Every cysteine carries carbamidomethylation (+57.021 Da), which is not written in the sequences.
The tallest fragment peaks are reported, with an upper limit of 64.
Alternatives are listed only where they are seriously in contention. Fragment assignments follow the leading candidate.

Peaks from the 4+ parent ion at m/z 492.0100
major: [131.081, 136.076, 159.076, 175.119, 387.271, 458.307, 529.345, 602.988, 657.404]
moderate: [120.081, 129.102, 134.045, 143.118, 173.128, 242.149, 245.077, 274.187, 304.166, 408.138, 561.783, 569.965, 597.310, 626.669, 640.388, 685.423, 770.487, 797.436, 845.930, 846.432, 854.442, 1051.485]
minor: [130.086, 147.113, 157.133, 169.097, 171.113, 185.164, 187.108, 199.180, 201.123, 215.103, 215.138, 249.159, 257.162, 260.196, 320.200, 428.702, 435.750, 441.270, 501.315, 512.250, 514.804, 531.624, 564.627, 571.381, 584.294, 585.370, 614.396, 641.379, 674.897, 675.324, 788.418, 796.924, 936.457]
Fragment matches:
175.12 → y1
274.19 → y2
387.27 → y3
458.31 → y4
529.35 → y5
657.40 → y6
770.49 → y7
674.90 → y11^2
796.92 → y13^2
531.62 → y13^3
854.44 → y14^2
569.97 → y14^3
602.99 → y15^3
626.67 → y16^3
159.08 → b2
846.43 → b15^2
257.16 → y2-NH3
788.42 → y13-NH3^2
845.93 → y14-NH3^2
131.08 → a2
143.12 → AV-CO internal
171.11 → AV internal
187.11 → VD-CO internal
215.10 → VD internal
242.15 → LQ internal
245.08 → DE internal
136.08 → Y immonium
Peptide matches:
1. SAVDEDRKMYLQAAIVR (99%)
Error: -2.1 ppm | Matched intensity: 67% | Source protein: Cullin-2 (CUL2, Q13617) | Location: 670-686 | Species: Homo sapiens | Neutral mass: 1964.011 Da

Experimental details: organism=Homo sapiens. The protease here was trypsin. Tandem mass spectra were obtained by HCD.